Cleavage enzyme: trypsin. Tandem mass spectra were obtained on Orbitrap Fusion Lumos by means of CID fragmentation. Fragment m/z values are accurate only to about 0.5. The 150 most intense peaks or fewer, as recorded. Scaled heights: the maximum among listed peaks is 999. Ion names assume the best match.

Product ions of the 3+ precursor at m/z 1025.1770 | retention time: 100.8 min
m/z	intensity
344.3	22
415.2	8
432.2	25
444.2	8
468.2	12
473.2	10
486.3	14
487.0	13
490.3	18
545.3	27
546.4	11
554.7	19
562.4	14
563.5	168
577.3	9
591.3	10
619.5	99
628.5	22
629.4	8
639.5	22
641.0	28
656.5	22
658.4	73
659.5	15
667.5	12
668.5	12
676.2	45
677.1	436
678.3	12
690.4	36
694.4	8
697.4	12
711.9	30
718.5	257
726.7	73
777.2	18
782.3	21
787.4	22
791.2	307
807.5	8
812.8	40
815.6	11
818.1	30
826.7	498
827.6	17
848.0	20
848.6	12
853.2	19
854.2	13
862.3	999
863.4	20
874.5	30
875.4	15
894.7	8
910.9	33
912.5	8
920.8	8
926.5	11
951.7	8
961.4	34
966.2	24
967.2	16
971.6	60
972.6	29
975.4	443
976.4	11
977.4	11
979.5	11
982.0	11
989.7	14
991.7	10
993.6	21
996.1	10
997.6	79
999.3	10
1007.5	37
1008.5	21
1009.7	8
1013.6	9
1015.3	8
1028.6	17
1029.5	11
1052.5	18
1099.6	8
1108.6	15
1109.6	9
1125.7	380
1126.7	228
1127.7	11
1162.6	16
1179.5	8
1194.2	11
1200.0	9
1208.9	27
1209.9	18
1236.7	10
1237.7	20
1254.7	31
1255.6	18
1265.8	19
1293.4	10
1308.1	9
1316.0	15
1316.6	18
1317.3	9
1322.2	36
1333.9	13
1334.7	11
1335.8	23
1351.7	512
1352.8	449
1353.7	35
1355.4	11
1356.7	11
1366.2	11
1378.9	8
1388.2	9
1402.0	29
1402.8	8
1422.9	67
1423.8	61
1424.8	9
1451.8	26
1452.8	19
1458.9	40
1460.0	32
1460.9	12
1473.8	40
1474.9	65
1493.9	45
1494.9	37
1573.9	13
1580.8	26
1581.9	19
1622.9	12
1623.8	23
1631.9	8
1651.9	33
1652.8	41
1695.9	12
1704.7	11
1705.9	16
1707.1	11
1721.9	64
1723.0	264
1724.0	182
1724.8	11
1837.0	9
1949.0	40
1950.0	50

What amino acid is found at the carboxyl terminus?
Residue: arginine (R).

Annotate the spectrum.
432.2 y3, 545.3 y4, 658.4 y5, 787.4 y6, 874.5 y7, 971.6 y8, 1125.7 y10, 563.5 y10++, 1254.7 y11, 1351.7 y12, 1422.9 y13, 711.9 y13++, 1493.9 y14, 1721.9 y16, 344.3 b1, 656.5 b4, 619.5 b9++, 677.1 b10++, 1451.8 b11, 726.7 b11++, 1580.8 b12, 791.2 b12++, 1651.9 b13, 826.7 b13++, 1723.0 b14, 862.3 b14++, 1949.0 b16, 975.4 b16++, 1402.0 b24++, 639.5 b4-NH3, 1335.8 b10-NH3, 966.2 b16-H2O++, 546.4 y4 isotope, 659.5 y5 isotope, 875.4 y7 isotope, 972.6 y8 isotope, 1126.7 y10 isotope, 1255.6 y11 isotope, 1452.8 b11 isotope, 1494.9 y14 isotope, 1581.9 b12 isotope, 1652.8 b13 isotope, 1724.0 b14 isotope, 1950.0 b16 isotope

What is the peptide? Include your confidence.
- [+229.1629]-NVGRPPEEEDVEAAPEPGPSELLC[+57.0215]PR (99%)